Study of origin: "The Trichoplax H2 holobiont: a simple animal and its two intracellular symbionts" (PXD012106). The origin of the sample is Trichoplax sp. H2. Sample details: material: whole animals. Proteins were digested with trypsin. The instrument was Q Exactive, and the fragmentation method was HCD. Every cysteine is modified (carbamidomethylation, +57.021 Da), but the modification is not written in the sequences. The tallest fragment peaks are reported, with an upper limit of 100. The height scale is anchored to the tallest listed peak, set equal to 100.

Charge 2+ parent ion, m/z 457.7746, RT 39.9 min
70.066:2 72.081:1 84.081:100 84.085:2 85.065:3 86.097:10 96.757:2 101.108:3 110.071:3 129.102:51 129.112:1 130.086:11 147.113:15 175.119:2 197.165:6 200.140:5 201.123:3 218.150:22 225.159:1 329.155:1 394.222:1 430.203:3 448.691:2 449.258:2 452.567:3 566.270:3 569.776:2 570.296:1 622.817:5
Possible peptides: none found
Neutral mass: 913.535 Da